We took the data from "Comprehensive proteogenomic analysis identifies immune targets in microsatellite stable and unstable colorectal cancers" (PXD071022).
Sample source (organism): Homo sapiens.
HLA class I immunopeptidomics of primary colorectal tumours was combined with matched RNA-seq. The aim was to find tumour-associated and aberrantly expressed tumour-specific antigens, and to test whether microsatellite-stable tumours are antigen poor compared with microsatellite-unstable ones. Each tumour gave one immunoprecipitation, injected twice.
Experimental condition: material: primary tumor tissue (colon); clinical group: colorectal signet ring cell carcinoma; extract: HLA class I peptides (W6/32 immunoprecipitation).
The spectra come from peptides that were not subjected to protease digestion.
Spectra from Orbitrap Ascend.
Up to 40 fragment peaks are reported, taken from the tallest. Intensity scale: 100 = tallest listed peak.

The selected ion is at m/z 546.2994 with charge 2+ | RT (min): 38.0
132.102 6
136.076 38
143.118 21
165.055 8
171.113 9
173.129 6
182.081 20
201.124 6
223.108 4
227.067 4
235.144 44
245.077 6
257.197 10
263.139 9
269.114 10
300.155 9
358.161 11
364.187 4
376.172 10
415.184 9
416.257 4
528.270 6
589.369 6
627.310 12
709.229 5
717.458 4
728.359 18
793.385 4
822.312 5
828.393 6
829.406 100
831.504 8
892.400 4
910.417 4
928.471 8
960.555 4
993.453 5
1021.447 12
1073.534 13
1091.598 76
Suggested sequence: MENKIRSTL
Conf.: strong, 90%
Explained intensity: 6%
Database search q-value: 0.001
From protein: F-actin-capping protein subunit beta (CAPZB, P47756)
Protein positions: 220-228
Residues the ladder does not order: I5-T8
Ion assignments: 831.504: y7 | 132.102: y1 | 589.369: y5 | 960.555: y8 | 717.458: y6 | 416.257: y7^2+